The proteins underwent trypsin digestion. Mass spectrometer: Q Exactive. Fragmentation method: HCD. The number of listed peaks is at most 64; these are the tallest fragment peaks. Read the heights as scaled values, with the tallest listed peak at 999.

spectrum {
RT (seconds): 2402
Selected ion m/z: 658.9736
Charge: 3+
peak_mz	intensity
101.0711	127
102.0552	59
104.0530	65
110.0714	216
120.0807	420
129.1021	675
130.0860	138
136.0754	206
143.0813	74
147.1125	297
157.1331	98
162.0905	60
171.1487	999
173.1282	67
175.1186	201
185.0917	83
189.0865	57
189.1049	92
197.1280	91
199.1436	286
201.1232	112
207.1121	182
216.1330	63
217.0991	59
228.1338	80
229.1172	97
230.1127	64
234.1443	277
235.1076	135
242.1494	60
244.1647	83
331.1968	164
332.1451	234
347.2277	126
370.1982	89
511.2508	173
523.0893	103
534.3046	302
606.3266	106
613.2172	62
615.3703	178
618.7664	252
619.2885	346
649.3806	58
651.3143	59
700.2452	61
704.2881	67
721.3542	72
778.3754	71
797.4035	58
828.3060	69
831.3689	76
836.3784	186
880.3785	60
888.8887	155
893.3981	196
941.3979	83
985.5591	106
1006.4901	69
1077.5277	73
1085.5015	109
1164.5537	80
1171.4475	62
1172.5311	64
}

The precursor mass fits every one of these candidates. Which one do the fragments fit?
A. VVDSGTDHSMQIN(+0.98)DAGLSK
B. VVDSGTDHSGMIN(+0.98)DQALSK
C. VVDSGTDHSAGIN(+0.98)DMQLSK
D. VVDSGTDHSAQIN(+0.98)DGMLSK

The peptide is VVDSGTDHSAGIN(+0.98)DMQLSK (C).

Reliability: high, 99%
Explained peaks: Imm-Q = 101.0711; Imm-M = 104.0530; Imm-H = 110.0714; y1-18 = 129.1021; y1-17 = 130.0860; y1 = 147.1125; a2 = 171.1487; b2 = 199.1436; y2-18 = 216.1330; y2 = 234.1443; internal AGI = 242.1494; y3 = 347.2277; y5 = 606.3266; y12^2 = 651.3143; y6 = 721.3542; y16^2 = 831.3689; y7 = 836.3784; b9-18 = 880.3785; y17^2 = 888.8887; y9 = 1006.4901; y10 = 1077.5277; y11 = 1164.5537